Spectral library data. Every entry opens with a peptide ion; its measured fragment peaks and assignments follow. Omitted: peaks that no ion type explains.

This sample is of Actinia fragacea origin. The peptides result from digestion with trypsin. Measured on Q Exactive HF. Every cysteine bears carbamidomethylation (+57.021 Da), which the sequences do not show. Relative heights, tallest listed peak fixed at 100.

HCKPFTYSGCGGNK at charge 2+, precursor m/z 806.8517
"1187.51","100" <y11>
"298.10","85" <b2>
"1315.60","34" <y12>
"110.07","34" <Imm-H>
"289.13","23" <int(CK)>
"426.19","18" <b3>
"129.10","17" <y1-H2O>
"679.28","17" <y7>
"592.25","11" <y6>
"842.34","10" <y8>
"943.39","10" <y9>
"1475.63","10" <y13>
"270.10","9" <a2>
"738.32","9" <y13 2+>
"1170.49","8" <y11-NH3>
"375.20","7" <y4>
"798.34","6" <prec-NH3 2+>
"1090.46","6" <y10>
"535.23","5" <y5>
"1169.50","5" <y11-H2O>
"261.15","5" <y2>
"797.84","5" <prec-H2O 2+>
"670.31","4" <b5>
"1297.59","4" <y12-H2O>
"133.04","4" <Imm-C(cam)>
"934.42","3" <b7>
"658.31","3" <y12 2+>
"147.11","3" <y1>
"408.18","3" <b3-H2O>
"733.80","2" <b13 2+>
"1466.59","2" <b13>
"1078.48","2" <b9>
"1458.60","2" <y13-NH3>
"1021.45","2" <b8>
"280.09","2" <b2-H2O>
"596.27","2" <int(PFTYS)>
"771.35","2" <b6>
"729.81","2" <y13-NH3 2+>
Probability correct: 0.99

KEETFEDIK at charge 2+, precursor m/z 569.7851
"129.10","100" <y1-H2O>
"260.20","83" <y2>
"147.11","68" <y1>
"879.37","48" <b7>
"1010.46","39" <y8>
"130.09","33" <y1-NH3>
"881.42","28" <y7>
"240.13","21" <b2-H2O>
"752.38","16" <y6>
"561.27","15" <prec-NH3 2+>
"392.14","11" <int(FED)>
"992.45","11" <b8>
"375.22","11" <y3>
"862.35","10" <b7-NH3>
"242.19","10" <y2-H2O>
"120.08","8" <Imm-F>
"241.12","8" <b2-NH3>
"651.33","8" <y5>
"102.05","8" <Imm-E>
"504.26","7" <y4>
"101.11","7" <a1>
"493.19","7" <int(TFED)>
"387.19","7" <b3>
"277.12","6" <int(FE)>
"258.14","6" <b2>
"764.34","6" <b6>
"863.41","6" <y7-H2O>
"635.30","6" <b5>
"249.12","5" <int(TF)>
"470.22","5" <b4-H2O>
"861.36","5" <b7-H2O>
"370.16","5" <b3-NH3>
"560.78","4" <prec-H2O 2+>
"369.17","4" <b3-H2O>
"360.14","4" <int(EET)>
Probability correct: 0.99

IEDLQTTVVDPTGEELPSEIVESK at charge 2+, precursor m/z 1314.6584
"888.46","100" <y8>
"1514.75","100" <y14>
"1629.78","52" <y15>
"1728.84","38" <y16>
"358.16","27" <b3>
"882.45","26" <b8-H2O>
"462.25","24" <y4>
"1001.55","18" <y9>
"599.30","18" <b5>
"1827.91","17" <y17>
"234.14","16" <y2>
"471.24","16" <b4>
"1316.64","14" <y12>
"575.34","13" <y5>
"526.28","11" <int(PSEIV)>
"783.38","10" <b7-H2O>
"363.19","10" <y3>
"357.18","10" <int(DLQ)>
"345.17","10" <y3-H2O>
"427.22","10" <int(ELPS)>
"981.52","8" <b9-H2O>
"486.22","8" <int(EDLQ)>
"801.39","8" <b7>
"242.15","8" <int(LQ)>
"1496.73","8" <y14-H2O>
"700.35","8" <b6>
"655.32","7" <int(PSEIVE)>
"229.12","7" <int(DL)>
Probability correct: 0.99

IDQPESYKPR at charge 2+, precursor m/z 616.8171
"876.45","100" <y7>
"633.33","53" <y5-NH3>
"101.07","35" <Imm-Q>
"175.12","30" <y1>
"650.36","27" <y5>
"438.73","25" <y7 2+>
"493.75","22" <y8-H2O 2+>
"494.25","22" <y8-NH3 2+>
"779.40","17" <y6>
"272.17","16" <y2>
"229.12","16" <b2>
"1119.54","12" <y9>
"201.12","10" <a2>
"1004.51","10" <y8>
"357.18","10" <b3>
"563.33","9" <y4>
"244.09","8" <int(DQ)>
"400.26","8" <y3>
"987.48","7" <y8-NH3>
"227.10","7" <int(PE)>
"560.27","6" <y9 2+>
"136.08","6" <Imm-Y>
"859.43","5" <y7-NH3>
"858.44","4" <y7-H2O>
"605.29","4" <int(PESYK)>
"102.05","3" <Imm-E>
Probability correct: 0.99

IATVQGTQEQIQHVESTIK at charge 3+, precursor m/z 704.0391
"854.93","100" <y15-NH3 2+>
"799.41","88" <y14 2+>
"185.13","81" <b2>
"173.13","74" <int(TV-CO)>
"157.13","55" <a2>
"268.16","54" <b3-H2O>
"286.17","53" <b3>
"863.43","41" <y15 2+>
"813.44","39" <y7>
"228.13","37" <int(VQ)>
"201.12","37" <int(TV)>
"129.10","34" <y1-H2O>
"230.11","34" <int(TQ)>
"101.07","34" <Imm-Q>
"147.11","32" <y1>
"941.50","32" <y8>
"367.23","30" <b4-H2O>
"1054.59","28" <y9>
"854.43","27" <y15-H2O 2+>
"229.12","26" <int(VE)>
"215.14","26" <int(TI)>
"448.27","26" <y4>
"577.32","24" <y5>
"912.97","22" <y16 2+>
"1311.68","21" <y11>
"676.39","21" <y6>
"130.09","18" <y1-NH3>
"242.15","18" <int(QI)>
"963.49","17" <y17 2+>
"260.20","17" <y2>
"790.90","16" <y14-NH3 2+>
"173.09","14" <int(AT)>
"1182.64","14" <y10>
"790.40","12" <y14-H2O 2+>
"656.34","12" <y11 2+>
Probability correct: 0.90

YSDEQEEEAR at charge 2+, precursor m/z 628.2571
"136.08","100" <Imm-Y>
"1092.43","37" <y9>
"1005.40","31" <y8>
"223.11","21" <a2>
"761.34","16" <y6>
"504.24","15" <y4>
"633.28","12" <y5>
"251.10","12" <b2>
"744.31","11" <y6-NH3>
Probability correct: 0.99